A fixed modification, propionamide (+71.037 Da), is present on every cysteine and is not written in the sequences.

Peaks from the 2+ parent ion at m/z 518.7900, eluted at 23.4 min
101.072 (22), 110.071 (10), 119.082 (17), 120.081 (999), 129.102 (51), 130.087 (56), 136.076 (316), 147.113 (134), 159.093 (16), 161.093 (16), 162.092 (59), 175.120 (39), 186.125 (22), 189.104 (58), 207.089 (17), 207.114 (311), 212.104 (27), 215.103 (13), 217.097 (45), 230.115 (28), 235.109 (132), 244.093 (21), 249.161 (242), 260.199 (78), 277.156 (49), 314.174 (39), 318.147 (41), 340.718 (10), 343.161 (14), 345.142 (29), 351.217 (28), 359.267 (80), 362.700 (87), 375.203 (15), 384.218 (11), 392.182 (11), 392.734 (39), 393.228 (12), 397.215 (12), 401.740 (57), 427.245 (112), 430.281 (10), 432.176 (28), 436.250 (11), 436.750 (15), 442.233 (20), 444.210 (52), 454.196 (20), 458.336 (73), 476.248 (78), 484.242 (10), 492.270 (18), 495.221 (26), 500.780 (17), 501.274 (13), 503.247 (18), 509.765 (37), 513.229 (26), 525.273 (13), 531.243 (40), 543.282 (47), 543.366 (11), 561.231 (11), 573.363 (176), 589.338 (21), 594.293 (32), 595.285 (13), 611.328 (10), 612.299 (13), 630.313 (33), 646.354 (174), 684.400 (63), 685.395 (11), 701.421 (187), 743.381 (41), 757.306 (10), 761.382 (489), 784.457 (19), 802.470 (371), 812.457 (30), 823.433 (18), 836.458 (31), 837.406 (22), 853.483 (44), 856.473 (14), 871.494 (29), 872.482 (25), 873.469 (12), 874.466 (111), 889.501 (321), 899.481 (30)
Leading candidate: FSTQDVVIK - 99%
Monoisotopic mass: 1035.5601 Da; Precursor mass error: +5.2 ppm; Backbone bonds with an ion: 8 of 8; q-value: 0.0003; From protein: Coenzyme A biosynthesis bifunctional protein CoaBC (coaBC, A0A1M6BQP6); Position in protein: 264-272; Observed mass: 1035.565 Da; Residues the ladder does not order: none
Identified fragments: y1 147.113, y2 260.199, y3 359.267, y4 458.336, y5 573.363, y6 701.421, y6^2 351.217, y7 802.470, y7^2 401.740, y8 889.501, b2 235.109, y1-H2O 129.102, y1-NH3 130.087, y6-NH3 684.400, y7-H2O 784.457, y7-H2O^2 392.734, y7-NH3^2 393.228, y8-H2O 871.494, y8-NH3 872.482, y8-H2O^2 436.250, b2-H2O 217.097, b3-H2O 318.147, b5-H2O 561.231, a2 207.114, int(TQ-H2O) 212.104, int(DV) 215.103, int(TQ) 230.115, int(QD) 244.093, int(DVV) 314.174, int(QDV) 343.161, int(TQD) 345.142, int(STQD) 432.176, int(QDVV) 442.233, int(TQDV) 444.210, Imm-Q 101.072, Imm-F 120.081

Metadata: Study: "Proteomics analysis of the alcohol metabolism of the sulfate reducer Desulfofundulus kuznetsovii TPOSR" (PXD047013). The sample comes from Desulfofundulus sp. TPOSR. Sample details: strain: TPOSR (DSM 110707); genome: GCF_011393055.1; material: cells; treatment: lactate (20 mM) as electron donor; time: mid-exponential phase. The sample was digested using trypsin. Instrument: Orbitrap Exploris 480 (fragmentation by HCD).